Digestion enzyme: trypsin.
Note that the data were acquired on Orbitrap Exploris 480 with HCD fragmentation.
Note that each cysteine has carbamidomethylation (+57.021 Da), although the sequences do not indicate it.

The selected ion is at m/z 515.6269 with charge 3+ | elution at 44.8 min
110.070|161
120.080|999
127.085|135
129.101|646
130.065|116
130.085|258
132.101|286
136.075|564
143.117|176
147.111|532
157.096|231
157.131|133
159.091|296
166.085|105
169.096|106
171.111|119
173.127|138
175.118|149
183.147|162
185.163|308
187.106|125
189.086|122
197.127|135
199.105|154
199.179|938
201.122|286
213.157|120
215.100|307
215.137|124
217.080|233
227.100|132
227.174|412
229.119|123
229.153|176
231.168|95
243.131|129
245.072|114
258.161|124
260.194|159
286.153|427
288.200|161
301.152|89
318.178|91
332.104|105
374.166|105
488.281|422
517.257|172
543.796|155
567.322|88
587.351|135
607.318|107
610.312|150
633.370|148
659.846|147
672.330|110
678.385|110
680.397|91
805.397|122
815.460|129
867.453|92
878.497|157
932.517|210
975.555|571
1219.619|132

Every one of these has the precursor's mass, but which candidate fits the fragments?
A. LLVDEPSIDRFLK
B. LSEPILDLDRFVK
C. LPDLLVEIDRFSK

LLVDEPSIDRFLK, labeled A.

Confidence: secure, 99%
Matched peaks: 147.111 y(1); 260.194 y(2); 678.385 y(5); 878.497 y(7); 975.555 y(8); 488.281 y(8)++; 1219.619 y(10); 610.312 y(10)++; 659.846 y(11)++; 227.174 b(2); 129.101 y(1)-H2O; 130.085 y(1)-NH3; 543.796 y(9)-H2O++; 199.179 a(2); 120.080 immonium F